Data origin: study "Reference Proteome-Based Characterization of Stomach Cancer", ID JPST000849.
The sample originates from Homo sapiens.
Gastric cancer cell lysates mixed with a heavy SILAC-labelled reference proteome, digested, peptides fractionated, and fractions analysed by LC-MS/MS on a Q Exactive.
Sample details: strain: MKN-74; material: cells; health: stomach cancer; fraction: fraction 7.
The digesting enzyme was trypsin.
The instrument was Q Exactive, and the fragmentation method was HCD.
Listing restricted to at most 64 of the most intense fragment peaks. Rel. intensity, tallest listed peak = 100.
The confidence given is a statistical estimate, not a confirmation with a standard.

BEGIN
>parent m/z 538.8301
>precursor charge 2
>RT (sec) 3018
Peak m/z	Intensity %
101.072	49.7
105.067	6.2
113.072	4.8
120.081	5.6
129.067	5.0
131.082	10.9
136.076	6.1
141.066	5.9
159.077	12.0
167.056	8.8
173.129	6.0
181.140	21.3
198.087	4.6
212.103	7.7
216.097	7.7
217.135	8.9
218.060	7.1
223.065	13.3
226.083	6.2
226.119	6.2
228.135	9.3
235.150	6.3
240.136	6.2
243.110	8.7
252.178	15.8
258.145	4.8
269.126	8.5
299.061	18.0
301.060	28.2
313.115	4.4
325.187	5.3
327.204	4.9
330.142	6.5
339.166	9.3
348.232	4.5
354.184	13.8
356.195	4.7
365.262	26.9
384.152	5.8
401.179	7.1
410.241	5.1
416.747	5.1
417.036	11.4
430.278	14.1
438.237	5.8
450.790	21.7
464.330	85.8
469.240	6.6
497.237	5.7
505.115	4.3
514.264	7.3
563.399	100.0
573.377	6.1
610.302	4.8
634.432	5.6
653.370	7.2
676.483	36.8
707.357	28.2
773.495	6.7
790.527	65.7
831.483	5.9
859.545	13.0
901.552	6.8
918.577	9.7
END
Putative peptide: ASQNLVVLAR(+6) [99%]
PTMs: a heavy SILAC label on R10 | Calculated monoisotopic mass: 1075.6445 Da | Explained intensity: 63% | Cleavages seen: 8 of 9 | Taxon: Homo sapiens | Neutral mass: 1075.646 Da | Residues whose order the peaks leave open: A1-S2
Annotated peaks: 181.140 = y1 | 252.178 = y2 | 365.262 = y3 | 464.330 = y4 | 563.399 = y5 | 676.483 = y6 | 790.527 = y7 | 918.577 = y8 | 159.077 = b2 | 401.179 = b4 | 514.264 = b5 | 235.150 = y2-NH3 | 348.232 = y3-NH3 | 773.495 = y7-NH3 | 901.552 = y8-NH3 | 141.066 = b2-H2O | 269.126 = b3-H2O | 384.152 = b4-NH3 | 497.237 = b5-NH3 | 131.082 = a2 | 198.087 = internal-SQ-H2O | 216.097 = internal-SQ | 228.135 = internal-NL | 243.110 = internal-QN | 327.204 = internal-NLV | 330.142 = internal-SQN | 356.195 = internal-QNL | 101.072 = Q immonium